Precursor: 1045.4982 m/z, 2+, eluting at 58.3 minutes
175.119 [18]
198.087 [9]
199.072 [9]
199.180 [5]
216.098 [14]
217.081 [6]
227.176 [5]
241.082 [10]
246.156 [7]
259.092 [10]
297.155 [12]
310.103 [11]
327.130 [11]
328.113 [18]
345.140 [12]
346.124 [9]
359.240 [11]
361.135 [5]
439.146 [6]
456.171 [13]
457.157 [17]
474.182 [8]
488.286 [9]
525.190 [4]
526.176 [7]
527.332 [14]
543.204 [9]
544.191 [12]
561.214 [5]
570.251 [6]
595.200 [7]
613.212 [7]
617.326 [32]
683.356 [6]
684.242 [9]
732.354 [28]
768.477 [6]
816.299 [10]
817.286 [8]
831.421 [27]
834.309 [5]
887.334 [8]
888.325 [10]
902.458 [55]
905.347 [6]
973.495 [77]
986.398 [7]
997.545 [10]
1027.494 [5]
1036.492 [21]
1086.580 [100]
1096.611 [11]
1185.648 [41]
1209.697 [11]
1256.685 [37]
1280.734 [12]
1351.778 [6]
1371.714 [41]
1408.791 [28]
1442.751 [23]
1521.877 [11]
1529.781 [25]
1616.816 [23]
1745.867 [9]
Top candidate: QSEESSADAVLAAVDEELAR 99%
Theoretical neutral mass: 2088.9811 Da
Intensity explained: 81%
Backbone bonds with an ion: 18 of 19
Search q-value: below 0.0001
What each peak is:
175.119 [18] "y(1)"
198.087 [9] "b(2)-H2O"
199.072 [9] "b(2)-NH3"
199.180 [5] "n/a"
216.098 [14] "b(2)"
217.081 [6] "int. SE"
227.176 [5] "n/a"
241.082 [10] "int. EE-H2O"
246.156 [7] "y(2)"
259.092 [10] "int. EE"
297.155 [12] "n/a"
310.103 [11] "n/a"
327.130 [11] "b(3)-H2O"
328.113 [18] "b(3)-NH3"
345.140 [12] "b(3)"
346.124 [9] "int. SEE"
359.240 [11] "y(3)"
361.135 [5] "int. SSAD"
439.146 [6] "n/a"
456.171 [13] "b(4)-H2O"
457.157 [17] "b(4)-NH3"
474.182 [8] "b(4)"
488.286 [9] "y(4)"
525.190 [4] "n/a"
526.176 [7] "n/a"
527.332 [14] "n/a"
543.204 [9] "b(5)-H2O"
544.191 [12] "b(5)-NH3"
561.214 [5] "b(5)"
570.251 [6] "n/a"
595.200 [7] "n/a"
613.212 [7] "n/a"
617.326 [32] "y(5)"
683.356 [6] "n/a"
684.242 [9] "n/a"
732.354 [28] "y(6)"
768.477 [6] "n/a"
816.299 [10] "b(8)-H2O"
817.286 [8] "b(8)-NH3"
831.421 [27] "y(7)"
834.309 [5] "b(8)"
887.334 [8] "b(9)-H2O"
888.325 [10] "b(9)-NH3"
902.458 [55] "y(8)"
905.347 [6] "b(9)"
973.495 [77] "y(9)"
986.398 [7] "b(10)-H2O"
997.545 [10] "n/a"
1027.494 [5] "n/a"
1036.492 [21] "parent-H2O²⁺"
1086.580 [100] "y(10)"
1096.611 [11] "n/a"
1185.648 [41] "y(11)"
1209.697 [11] "n/a"
1256.685 [37] "y(12)"
1280.734 [12] "n/a"
1351.778 [6] "n/a"
1371.714 [41] "y(13)"
1408.791 [28] "n/a"
1442.751 [23] "y(14)"
1521.877 [11] "n/a"
1529.781 [25] "y(15)"
1616.816 [23] "y(16)"
1745.867 [9] "y(17)"
Apparently also in the isolation window: TGDPAQLGAALVNDLQPAALR, charge 2, m/z 1046.06; its peaks: y(5) 527.33, b(6) 570.25, y(7) 768.48, y(9) 997.55, y(10) 1096.61, y(11) 1209.70, y(12) 1280.73, y(13) 1351.78, y(14) 1408.79, y(15) 1521.88

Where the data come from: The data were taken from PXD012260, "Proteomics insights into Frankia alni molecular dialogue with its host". The sample under study is from Frankia alni ACN14a. Proteins briefly run into SDS-PAGE, excised as a single band, trypsin-digested; peptides analysed by nanoLC-MS/MS on a Q Exactive HF. Experimental condition: strain: ACN14a. The digest was prepared with trypsin.